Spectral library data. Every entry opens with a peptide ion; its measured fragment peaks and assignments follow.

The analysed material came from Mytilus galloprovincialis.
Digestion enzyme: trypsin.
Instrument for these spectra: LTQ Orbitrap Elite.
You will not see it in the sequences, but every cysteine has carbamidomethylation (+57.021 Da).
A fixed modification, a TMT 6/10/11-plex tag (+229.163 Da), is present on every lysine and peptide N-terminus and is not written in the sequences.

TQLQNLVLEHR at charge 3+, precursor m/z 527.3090
101.070 [0.14] (imm Q);
110.071 [0.54] (imm H);
120.081 [0.11];
158.092 [0.15] (y1-NH3);
175.119 [0.51] (y1);
200.140 [0.07];
206.139 [0.09];
206.735 [0.08];
230.170 [0.50] (whole tag);
242.149 [0.07];
248.181 [0.18];
249.098 [0.09];
249.268 [0.07];
251.247 [0.96];
253.242 [0.88];
255.249 [0.12];
255.261 [0.60];
257.255 [0.92];
261.269 [1.00];
292.981 [0.08];
295.152 [0.08] (y2-NH3);
312.178 [0.22] (y2);
331.218 [0.13] (b1);
343.254 [0.13];
369.224 [0.11];
376.276 [0.16];
419.436 [0.08];
431.284 [0.08] (a2);
441.221 [0.10] (y3);
448.880 [0.07];
459.277 [0.78] (b2);
497.297 [0.07];
513.925 [0.08];
521.528 [0.09];
541.345 [0.19];
544.366 [0.18] (a3);
554.304 [0.41] (y4);
572.361 [0.36] (b3);
577.782 [0.08];
592.295 [0.08];
593.907 [0.08];
608.649 [0.09];
614.173 [0.08];
629.786 [0.08];
636.343 [0.09] (y5-NH3);
653.372 [0.48] (y5);
682.585 [0.09];
684.450 [0.12];
690.190 [0.08];
692.157 [0.08];
700.420 [0.60] (b4);
728.361 [0.09];
798.439 [0.16];
814.464 [0.44] (b5);
885.090 [0.09];
891.210 [0.09];
898.553 [0.11];
899.651 [0.11];
1097.993 [0.10];
1144.444 [0.14];
1272.576 [0.11];
1297.186 [0.10];
1405.109 [0.11];
2683.578 [0.30]
ID confidence: 99%

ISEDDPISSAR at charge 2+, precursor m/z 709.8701
110.071 [0.02];
136.075 [0.02];
158.092 [0.04] (y1-NH3);
159.076 [0.03] (int(SA));
175.119 [0.16] (y1);
183.149 [0.05];
186.153 [0.02];
229.129 [0.03] (y2-NH3);
230.170 [0.29] (whole tag);
231.194 [0.02];
251.248 [0.39];
253.242 [0.25];
255.248 [0.03];
257.255 [0.26];
261.269 [0.42];
261.986 [0.02];
272.171 [0.02];
298.105 [0.02];
298.176 [0.02] (int(PIS));
301.207 [0.02];
315.259 [0.10] (a1);
316.161 [0.03] (y3-NH3);
328.980 [0.02];
333.188 [0.02] (y3);
343.254 [0.07] (b1);
375.610 [0.02];
403.193 [0.03] (y4-NH3);
420.220 [0.05] (y4);
420.591 [0.02];
429.089 [0.03];
430.286 [0.04] (b2);
451.776 [0.02];
507.340 [0.02];
530.260 [0.03];
531.333 [0.02] (a3);
564.159 [0.02];
612.343 [0.04] (y6-H2O);
613.333 [0.05] (y6-NH3);
630.358 [1.00] (y6);
674.359 [0.14] (b4);
677.925 [0.02];
688.215 [0.02];
717.394 [0.04];
727.372 [0.02] (y7-H2O);
745.384 [0.14] (y7);
789.384 [0.65] (b5);
849.472 [0.03];
862.839 [0.02];
886.434 [0.06] (b6);
971.522 [0.03] (a7);
999.517 [0.04] (b7);
1000.680 [0.03];
1076.489 [0.12] (y10);
1172.837 [0.03];
1189.557 [0.08];
1244.587 [0.06];
1245.571 [0.03];
1246.601 [0.04];
1251.610 [0.03];
1260.609 [0.12];
1261.609 [0.47];
1263.610 [0.05];
1264.623 [0.08];
1269.155 [0.03]
ID confidence: 99%

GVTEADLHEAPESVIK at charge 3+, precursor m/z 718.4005
102.054 [0.09] (imm E);
104.053 [0.06];
110.071 [0.83] (imm H);
120.081 [0.25];
133.043 [0.05];
166.061 [0.05];
188.160 [0.05];
227.103 [0.07];
230.170 [0.48] (whole tag);
251.150 [0.06];
251.248 [0.91];
255.261 [0.60];
257.255 [0.72];
258.509 [0.05];
261.268 [0.83];
314.134 [0.07] (int(PES));
376.276 [0.46] (y1);
430.249 [0.07];
463.308 [0.50];
475.343 [0.12];
487.306 [0.06] (b3);
489.250 [0.11];
489.359 [0.14] (y2);
517.280 [0.05];
600.366 [0.24];
616.348 [0.10] (b4);
618.328 [0.08];
646.323 [0.30];
666.635 [0.04];
675.461 [0.10] (y4);
687.384 [0.05] (b5);
701.413 [0.14];
731.374 [0.05];
797.258 [0.05];
802.412 [1.00] (b6);
804.499 [0.07] (y5);
864.428 [0.26];
887.499 [0.08] (a7);
900.365 [0.06];
901.556 [0.40] (y6);
915.497 [0.74] (b7);
920.231 [0.05];
921.449 [0.32];
959.487 [0.26];
972.588 [0.14] (y7);
990.509 [0.07];
1022.491 [0.24];
1039.052 [0.05];
1045.112 [0.06];
1050.494 [0.47];
1101.625 [0.07] (y8);
1220.594 [0.17];
1247.055 [0.07];
1256.511 [0.06];
1276.693 [0.29];
1278.698 [0.30];
1315.983 [0.06];
1381.091 [0.08];
1406.384 [0.07];
1429.730 [0.06];
1476.233 [0.09];
1480.349 [0.08];
1550.984 [0.07];
1577.535 [0.07]
ID confidence: 99%

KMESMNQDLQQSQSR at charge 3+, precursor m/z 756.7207
101.071 [0.08] (imm Q);
158.092 [0.09] (y1-NH3);
173.149 [0.07];
175.118 [0.18] (y1);
230.170 [0.29] (whole tag);
245.124 [0.08] (y2-NH3);
253.241 [0.82];
255.248 [0.08];
255.261 [1.00];
257.255 [0.75];
259.274 [0.43];
261.268 [0.68];
262.150 [0.07] (y2);
429.086 [0.06];
430.305 [0.07];
477.240 [0.14] (y4);
553.025 [0.05];
588.277 [0.08] (y5-NH3);
605.301 [0.30] (y5);
716.328 [0.13] (y6-NH3);
733.356 [0.36] (y6);
734.350 [0.07];
751.432 [0.05];
780.429 [0.07];
796.765 [0.06];
800.126 [0.06];
846.442 [0.73] (y7);
847.509 [0.09] (b3);
880.456 [0.05];
934.536 [0.12] (b4);
944.430 [0.06] (y8-NH3);
961.466 [0.43] (y8);
973.574 [0.06];
1001.342 [0.06];
1011.883 [0.06];
1014.419 [0.06];
1039.739 [0.06];
1065.576 [0.14] (b5);
1072.490 [0.10] (y9-NH3);
1089.523 [0.19] (y9);
1089.778 [0.06];
1105.047 [0.06];
1179.612 [0.12] (b6);
1186.542 [0.08] (y10-NH3);
1203.565 [0.40] (y10);
1249.506 [0.06];
1249.638 [0.06];
1266.583 [0.09];
1282.933 [0.07];
1315.922 [0.08];
1334.112 [0.07];
1357.457 [0.06];
1380.666 [0.07];
1421.625 [0.19] (y12);
1422.693 [0.18] (b8);
1535.782 [0.06] (b9);
1540.269 [0.06];
1550.666 [0.13] (y13);
1679.865 [0.09];
1681.708 [0.13] (y14);
1693.080 [0.08];
1954.877 [0.11];
1970.581 [0.10];
1976.961 [0.11]
ID confidence: 99%